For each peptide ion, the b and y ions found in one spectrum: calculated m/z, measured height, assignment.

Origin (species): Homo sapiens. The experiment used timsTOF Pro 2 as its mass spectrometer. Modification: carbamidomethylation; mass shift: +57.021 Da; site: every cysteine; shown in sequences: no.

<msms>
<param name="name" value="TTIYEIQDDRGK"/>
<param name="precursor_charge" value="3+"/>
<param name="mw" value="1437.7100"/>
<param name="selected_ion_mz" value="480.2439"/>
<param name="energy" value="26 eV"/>
<mz>360.24 475.26 480.74 562.27 590.29 618.81 669.34 718.35 721.38 831.43 960.47 1123.54</mz>
<rel>54 48 77 79 49 92 99 100 64 70 41 48</rel>
<assignment>"y3" "y4" "y8(2+)" "y9(2+)" "y5" "y10(2+)" "y11(2+)" "y6" "b6" "y7" "y8" "y9"</assignment>
</msms>

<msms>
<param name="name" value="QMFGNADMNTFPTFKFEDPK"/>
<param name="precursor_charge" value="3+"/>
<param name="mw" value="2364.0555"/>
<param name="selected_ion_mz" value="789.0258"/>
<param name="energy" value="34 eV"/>
<mz>244.17 407.17 455.74 488.24 554.79 628.32 635.30 678.85 735.87 763.40 801.39 858.90 894.42 895.34 951.44 979.95 1009.39 1011.51 1053.49 1061.46 1108.57 1110.43 1119.01 1255.64 1257.50 1356.68</mz>
<rel>53 44 40 41 85 100 73 47 59 44 51 10 69 17 31 78 53 6 63 68 49 60 75 33 31 16</rel>
<assignment>"y2" "b3" "y7(2+)" "y4" "y9(2+)" "y10(2+)" "y5" "y11(2+)" "y12(2+)" "y6" "y13(2+)" "y14(2+)" "y15(2+)" "b8" "y16(2+)" "y17(2+)" "b9" "y8" "y18(2+)" "b18(2+)" "y9" "b10" "y19(2+)" "y10" "b11" "y11"</assignment>
</msms>

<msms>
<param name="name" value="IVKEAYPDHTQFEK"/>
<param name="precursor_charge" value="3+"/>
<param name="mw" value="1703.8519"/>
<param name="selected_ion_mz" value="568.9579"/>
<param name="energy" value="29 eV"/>
<mz>341.25 395.20 401.23 423.22 470.30 501.24 527.27 541.33 551.28 577.80 582.77 618.29 641.82 652.33 682.81 704.40 715.36 746.86 779.88 789.39 796.39 904.42 916.48 1001.47 1164.53 1235.57 1364.61 1492.71</mz>
<rel>19 19 21 11 15 21 21 21 20 13 27 31 4 25 51 25 12 100 21 26 38 21 19 43 2 16 2 16</rel>
<assignment>"b3" "y6(2+)" "b7(2+)" "y3" "b4" "y8(2+)" "b9(2+)" "b5" "y4" "b10(2+)" "y9(2+)" "y10(2+)" "b11(2+)" "y5" "y11(2+)" "b6" "b12(2+)" "y12(2+)" "b13(2+)" "y6" "y13(2+)" "y7" "b8" "y8" "y9" "y10" "y11" "y12"</assignment>
</msms>

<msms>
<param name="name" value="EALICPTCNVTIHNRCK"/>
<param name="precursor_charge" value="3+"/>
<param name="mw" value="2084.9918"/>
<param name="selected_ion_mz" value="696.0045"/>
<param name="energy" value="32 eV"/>
<mz>314.17 427.26 463.24 577.29 587.29 701.84 714.35 750.36 755.36 827.43 830.38 886.92 928.48 943.46 978.98 1027.55 1141.59 1301.62</mz>
<rel>58 22 12 32 33 73 34 51 10 15 100 35 13 14 5 12 17 12</rel>
<assignment>"b3" "b4" "y3" "y4" "b5" "y11(2+)" "y5" "y12(2+)" "b13(2+)" "y6" "y13(2+)" "y14(2+)" "y7" "y15(2+)" "y16(2+)" "y8" "y9" "y10"</assignment>
</msms>

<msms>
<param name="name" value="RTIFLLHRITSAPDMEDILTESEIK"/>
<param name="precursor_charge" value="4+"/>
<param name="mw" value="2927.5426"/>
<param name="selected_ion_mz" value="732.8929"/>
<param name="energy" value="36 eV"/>
<mz>260.20 441.27 476.27 519.32 605.31 626.39 631.39 654.32 669.90 705.42 706.36 744.48 811.46 819.45 876.98 932.53 941.50 999.02 1037.64 1047.56 1055.56 1093.04 1112.10 1176.60 1307.64 1335.18</mz>
<rel>30 43 43 47 36 49 37 28 43 37 30 35 38 100 36 35 15 35 24 25 31 16 24 29 3 28</rel>
<assignment>"y2" "b7(2+)" "y4" "b8(2+)" "y5" "b10(2+)" "b5" "y11(2+)" "b11(2+)" "b12(2+)" "y6" "b6" "b14(2+)" "y7" "b15(2+)" "y8" "b16(2+)" "b17(2+)" "b8" "y9" "b18(2+)" "y19(2+)" "b19(2+)" "y10" "y11" "b23(2+)"</assignment>
</msms>

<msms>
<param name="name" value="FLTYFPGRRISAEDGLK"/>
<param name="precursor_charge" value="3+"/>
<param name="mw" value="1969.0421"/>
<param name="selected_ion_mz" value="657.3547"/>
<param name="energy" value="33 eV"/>
<mz>317.22 362.21 432.25 626.35 649.86 705.39 723.40 769.91 804.93 827.42 855.45 855.93 911.99 912.48</mz>
<rel>80 92 47 30 17 71 98 74 83 86 79 55 73 100</rel>
<assignment>"y3" "b3" "y4" "b10(2+)" "y12(2+)" "b12(2+)" "y13(2+)" "b13(2+)" "y14(2+)" "b14(2+)" "y15(2+)" "b15(2+)" "y16(2+)" "b16(2+)"</assignment>
</msms>

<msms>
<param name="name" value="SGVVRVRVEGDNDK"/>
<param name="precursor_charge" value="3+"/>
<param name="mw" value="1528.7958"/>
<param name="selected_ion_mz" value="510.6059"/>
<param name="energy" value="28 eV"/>
<mz>376.18 548.23 577.82 634.84 643.84 692.35</mz>
<rel>52 100 54 71 62 95</rel>
<assignment>"y3" "y5" "b11(2+)" "b12(2+)" "y11(2+)" "b13(2+)"</assignment>
</msms>

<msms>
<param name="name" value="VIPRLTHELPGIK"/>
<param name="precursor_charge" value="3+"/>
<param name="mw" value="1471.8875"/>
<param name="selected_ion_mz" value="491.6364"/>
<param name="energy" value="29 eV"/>
<mz>260.20 409.26 414.27 473.78 527.36 530.32 582.35 607.36 630.87 656.40 687.42 946.55</mz>
<rel>24 42 14 22 23 22 18 20 100 17 18 10</rel>
<assignment>"y2" "b7(2+)" "y4" "b8(2+)" "y5" "b9(2+)" "y10(2+)" "b11(2+)" "y11(2+)" "y6" "y12(2+)" "b8"</assignment>
</msms>

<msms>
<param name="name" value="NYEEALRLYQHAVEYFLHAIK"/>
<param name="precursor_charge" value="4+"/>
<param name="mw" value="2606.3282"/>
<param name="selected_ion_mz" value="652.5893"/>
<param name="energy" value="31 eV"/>
<mz>260.20 407.16 446.26 468.29 560.31 581.38 595.83 664.36 728.39 728.45 858.92 891.51 1020.55 1036.58 1070.53 1119.62 1190.66</mz>
<rel>80 60 46 89 79 41 79 86 83 47 100 34 21 58 78 38 58</rel>
<assignment>"y2" "b3" "y7(2+)" "y4" "y9(2+)" "y5" "y10(2+)" "y11(2+)" "y12(2+)" "y6" "b14(2+)" "y7" "y8" "y17(2+)" "b17(2+)" "y9" "y10"</assignment>
</msms>

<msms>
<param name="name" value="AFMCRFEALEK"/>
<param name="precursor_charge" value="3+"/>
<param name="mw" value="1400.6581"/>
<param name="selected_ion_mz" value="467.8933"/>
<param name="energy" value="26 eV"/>
<mz>460.28 526.76 592.28 665.82 736.39 1013.43 1052.52</mz>
<rel>47 74 100 48 48 36 38</rel>
<assignment>"y4" "y8(2+)" "y9(2+)" "y10(2+)" "y6" "b8" "y8"</assignment>
</msms>